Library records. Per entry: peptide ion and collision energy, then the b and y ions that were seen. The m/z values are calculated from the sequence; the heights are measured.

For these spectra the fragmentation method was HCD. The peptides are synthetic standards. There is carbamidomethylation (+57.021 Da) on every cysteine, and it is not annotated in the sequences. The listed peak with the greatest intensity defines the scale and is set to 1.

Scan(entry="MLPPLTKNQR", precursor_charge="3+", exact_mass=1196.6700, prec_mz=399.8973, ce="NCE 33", masses=np.array([175.119, 245.132, 273.161, 303.178, 323.685, 380.227, 391.236, 417.220, 428.754, 477.280, 545.315, 646.363, 759.447, 856.500]), heights=np.array([0.07, 0.09, 0.01, 0.04, 0.05, 0.11, 0.01, 0.14, 1.00, 0.93, 0.12, 0.48, 0.24, 0.47]), annotation=["y1", "b2", "y4++", "y2", "y5++", "y6++", "b7++", "y3", "y7++", "y8++", "y4", "y5", "y6", "y7"])

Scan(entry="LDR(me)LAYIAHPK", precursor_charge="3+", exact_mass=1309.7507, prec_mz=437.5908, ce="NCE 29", masses=np.array([147.113, 191.116, 200.121, 226.634, 229.118, 244.166, 256.663, 283.176, 292.182, 364.708, 373.713, 381.224, 399.235, 400.227, 452.262, 512.319, 534.303, 541.827, 565.346, 583.356, 599.341, 728.409, 746.420, 799.446, 859.504, 930.541]), heights=np.array([0.07, 0.01, 0.02, 0.02, 0.03, 1.00, 0.03, 0.10, 0.04, 0.06, 0.03, 0.17, 0.18, 0.03, 0.78, 0.14, 0.02, 0.11, 0.58, 0.85, 0.52, 0.32, 0.83, 0.03, 0.05, 0.12]), annotation=["y1", "y3++", "b3++", "y4++", "b2", "y2", "b4++", "y5++", "b5++", "y6++", "b6++", "y3", "b3", "y7++", "y4", "b4", "b9++", "y9++", "y5", "b5", "y10++", "y6", "b6", "y7", "b7", "b8"])

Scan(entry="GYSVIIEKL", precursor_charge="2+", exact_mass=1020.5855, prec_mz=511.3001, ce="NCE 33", masses=np.array([132.102, 221.092, 260.197, 308.124, 308.207, 389.239, 407.193, 502.324, 520.277, 615.408, 714.476, 801.508]), heights=np.array([0.16, 0.75, 1.00, 0.50, 0.06, 0.55, 0.10, 0.64, 0.06, 0.93, 0.23, 0.67]), annotation=["y1", "b2", "y2", "b3", "y5++", "y3", "b4", "y4", "b5", "y5", "y6", "y7"])

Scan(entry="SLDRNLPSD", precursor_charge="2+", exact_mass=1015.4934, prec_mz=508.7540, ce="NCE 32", masses=np.array([134.045, 201.123, 221.077, 293.651, 316.150, 318.130, 350.193, 398.719, 431.214, 472.251, 586.294, 699.378, 701.358, 816.385, 883.463]), heights=np.array([0.07, 0.07, 0.09, 0.02, 0.01, 0.62, 0.04, 0.04, 0.01, 0.06, 0.40, 1.00, 0.05, 0.32, 0.05]), annotation=["y1", "b2", "y2", "b5++", "b3", "y3", "b6++", "b7++", "y4", "b4", "b5", "b6", "y6", "y7", "b8"])

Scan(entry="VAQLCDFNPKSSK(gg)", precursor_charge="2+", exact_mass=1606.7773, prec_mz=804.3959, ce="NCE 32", masses=np.array([171.113, 261.156, 299.171, 348.188, 412.255, 435.220, 563.315, 660.367, 774.410, 921.479, 1036.506, 1196.536, 1309.620]), heights=np.array([0.19, 0.25, 0.69, 0.13, 0.11, 0.15, 0.07, 1.00, 0.20, 0.20, 0.25, 0.57, 0.23]), annotation=["b2", "y1", "b3", "y2", "b4", "y3", "y4", "y5", "y6", "y7", "y8", "y9", "y10"])

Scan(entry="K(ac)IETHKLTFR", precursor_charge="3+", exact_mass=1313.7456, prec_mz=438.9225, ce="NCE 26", masses=np.array([175.119, 284.197, 322.187, 326.177, 332.711, 390.224, 401.240, 413.239, 423.235, 446.766, 451.764, 514.287, 516.285, 536.319, 572.827, 651.346, 664.414, 779.441]), heights=np.array([0.08, 0.15, 0.02, 0.03, 0.16, 0.19, 0.26, 0.04, 0.26, 0.09, 0.28, 0.03, 1.00, 0.60, 0.74, 0.02, 0.25, 0.03]), annotation=["y1", "b2", "y2", "b5++", "y5++", "b6++", "y6++", "b3", "y3", "b7++", "y7++", "b4", "y8++", "y4", "y9++", "b5", "y5", "b6"])

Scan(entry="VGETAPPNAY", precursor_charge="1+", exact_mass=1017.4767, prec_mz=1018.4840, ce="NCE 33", masses=np.array([464.214, 561.267, 632.304, 837.410]), heights=np.array([0.11, 1.00, 0.01, 0.01]), annotation=["y4", "y5", "y6", "b9"])

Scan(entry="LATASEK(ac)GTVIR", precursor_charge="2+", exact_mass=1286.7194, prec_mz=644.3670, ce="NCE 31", masses=np.array([175.119, 185.128, 286.176, 288.203, 357.213, 358.227, 387.271, 422.748, 466.264, 488.319, 501.783, 545.341, 552.306, 715.446, 844.489, 931.521, 1002.558, 1103.605, 1174.643]), heights=np.array([0.25, 0.36, 0.21, 0.10, 0.03, 0.05, 0.07, 0.03, 0.14, 0.07, 0.04, 0.51, 0.06, 0.41, 0.32, 1.00, 0.47, 0.39, 0.11]), annotation=["y1", "b2", "b3", "y2", "b4", "y6++", "y3", "y7++", "y8++", "y4", "y9++", "y5", "y10++", "y6", "y7", "y8", "y9", "y10", "y11"])